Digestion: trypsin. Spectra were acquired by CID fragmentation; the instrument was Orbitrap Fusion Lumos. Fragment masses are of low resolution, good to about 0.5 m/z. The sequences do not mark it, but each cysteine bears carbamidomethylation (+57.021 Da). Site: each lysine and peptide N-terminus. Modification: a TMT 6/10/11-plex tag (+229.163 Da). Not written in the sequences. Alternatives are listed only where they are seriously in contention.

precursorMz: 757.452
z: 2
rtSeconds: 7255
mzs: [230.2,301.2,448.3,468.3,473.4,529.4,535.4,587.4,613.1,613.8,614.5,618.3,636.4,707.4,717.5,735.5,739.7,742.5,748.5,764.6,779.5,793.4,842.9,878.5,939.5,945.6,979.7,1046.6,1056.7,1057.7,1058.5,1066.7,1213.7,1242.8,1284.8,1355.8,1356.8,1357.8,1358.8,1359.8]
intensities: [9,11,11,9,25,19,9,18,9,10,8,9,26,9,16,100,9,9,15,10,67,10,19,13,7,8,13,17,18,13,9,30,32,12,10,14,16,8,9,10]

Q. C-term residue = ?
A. R (arginine).

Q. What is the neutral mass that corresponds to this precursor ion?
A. The neutral mass is 1512.889 Da, from (m/z − 1.00728) × 2.

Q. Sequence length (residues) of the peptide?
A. The peptide is 12 residues long.

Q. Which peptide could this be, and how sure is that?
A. AFSTVPLTPVPR
Match confidence: 99%

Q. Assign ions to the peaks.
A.
| m/z | ion |
|---|---|
| 468.3 | y4 |
| 779.5 | y7 |
| 878.5 | y8 |
| 979.7 | y9 |
| 1066.7 | y10 |
| 1213.7 | y11 |
| 301.2 | b1 |
| 448.3 | b2 |
| 535.4 | b3 |
| 636.4 | b4 |
| 735.5 | b5 |
| 945.6 | b7 |
| 1046.6 | b8 |
| 1242.8 | b10 |
| 618.3 | b4-H2O |
| 717.5 | b5-H2O |
| 707.4 | a5 |
| 748.5 | parent-H2O²⁺ |

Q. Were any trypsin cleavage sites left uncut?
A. Missed cleavages: none.